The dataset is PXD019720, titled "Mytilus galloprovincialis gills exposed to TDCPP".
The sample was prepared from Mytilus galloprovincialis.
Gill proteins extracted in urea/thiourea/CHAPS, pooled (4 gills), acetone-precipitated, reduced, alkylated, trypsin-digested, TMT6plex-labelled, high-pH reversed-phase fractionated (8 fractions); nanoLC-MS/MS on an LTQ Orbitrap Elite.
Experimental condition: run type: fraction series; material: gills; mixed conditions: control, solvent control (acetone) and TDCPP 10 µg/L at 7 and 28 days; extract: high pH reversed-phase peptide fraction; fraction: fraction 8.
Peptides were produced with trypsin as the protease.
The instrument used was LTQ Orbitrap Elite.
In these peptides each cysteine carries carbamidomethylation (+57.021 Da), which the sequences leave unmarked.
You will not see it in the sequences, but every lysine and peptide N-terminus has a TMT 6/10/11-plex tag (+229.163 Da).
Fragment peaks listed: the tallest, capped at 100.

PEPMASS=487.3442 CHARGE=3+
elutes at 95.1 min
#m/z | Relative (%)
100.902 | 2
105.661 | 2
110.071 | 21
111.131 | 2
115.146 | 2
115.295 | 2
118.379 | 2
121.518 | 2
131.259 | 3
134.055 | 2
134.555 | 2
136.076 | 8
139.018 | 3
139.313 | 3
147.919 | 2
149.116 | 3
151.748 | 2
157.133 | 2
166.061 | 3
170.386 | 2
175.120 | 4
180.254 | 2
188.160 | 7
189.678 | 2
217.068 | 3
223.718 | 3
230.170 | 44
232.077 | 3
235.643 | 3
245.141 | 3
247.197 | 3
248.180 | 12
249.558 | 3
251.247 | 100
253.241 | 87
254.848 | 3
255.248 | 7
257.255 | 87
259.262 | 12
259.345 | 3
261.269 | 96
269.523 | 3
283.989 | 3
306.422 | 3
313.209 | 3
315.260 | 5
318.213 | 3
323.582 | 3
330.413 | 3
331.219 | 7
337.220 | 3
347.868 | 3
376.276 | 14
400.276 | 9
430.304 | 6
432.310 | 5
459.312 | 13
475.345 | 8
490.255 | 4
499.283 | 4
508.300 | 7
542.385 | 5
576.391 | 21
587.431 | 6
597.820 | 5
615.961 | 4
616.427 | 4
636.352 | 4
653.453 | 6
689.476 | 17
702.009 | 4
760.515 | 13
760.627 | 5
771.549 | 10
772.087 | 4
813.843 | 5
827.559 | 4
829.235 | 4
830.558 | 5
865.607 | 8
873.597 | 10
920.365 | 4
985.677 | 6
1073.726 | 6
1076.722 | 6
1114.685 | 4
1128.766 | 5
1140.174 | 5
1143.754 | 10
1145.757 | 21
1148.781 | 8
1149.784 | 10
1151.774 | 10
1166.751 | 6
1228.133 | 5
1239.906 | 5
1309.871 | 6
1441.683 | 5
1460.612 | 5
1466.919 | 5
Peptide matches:
  KIAITVK (prob. 0.90)
Calculated mass: 1459.0106 Da | Bond coverage: 6 of 6 | Precursor neutral mass: 1459.011 Da | Residues the ladder does not order: none
Peaks accounted for: 376.276 -> y1 +K | 475.345 -> y2 +V | 576.391 -> y3 +T | 689.476 -> y4 +I | 760.515 -> y5 +A | 873.597 -> y6 +I | 587.431 -> b1 +K | 771.549 -> b3 +IA | 985.677 -> b5 +IT | 230.170 -> whole tag